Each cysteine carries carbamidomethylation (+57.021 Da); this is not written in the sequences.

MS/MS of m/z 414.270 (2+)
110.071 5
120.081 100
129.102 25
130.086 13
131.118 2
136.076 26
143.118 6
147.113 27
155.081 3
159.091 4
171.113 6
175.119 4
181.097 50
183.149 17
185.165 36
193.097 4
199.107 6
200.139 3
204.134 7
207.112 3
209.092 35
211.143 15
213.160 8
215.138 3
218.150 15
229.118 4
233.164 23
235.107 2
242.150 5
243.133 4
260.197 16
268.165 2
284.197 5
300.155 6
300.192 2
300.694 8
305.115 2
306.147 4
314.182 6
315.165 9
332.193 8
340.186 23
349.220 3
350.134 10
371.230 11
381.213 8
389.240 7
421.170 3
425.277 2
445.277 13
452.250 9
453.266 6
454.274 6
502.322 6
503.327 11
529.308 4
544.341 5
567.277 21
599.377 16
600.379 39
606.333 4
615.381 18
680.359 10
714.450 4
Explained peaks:
y1-H2O 129.102
y1-NH3 130.086
y1 147.113
a2 185.165
y2 204.134
b2 213.160
b3 284.197
y3-H2O 314.182
y3-NH3 315.165
y3 332.193
y4 445.277
y5 544.341
y6 615.381
y7 714.450
First choice: LVAVLQGK
Est. probability: 0.99
Calculated mass: 826.5276 Da
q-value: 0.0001
Protein's organism: Mus musculus
Stretches of unproven order: none

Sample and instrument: The sample derives from Mus musculus. The protein sample was treated with trypsin for digestion. Peptides were fragmented with HCD and the spectra were recorded on Orbitrap Exploris 480.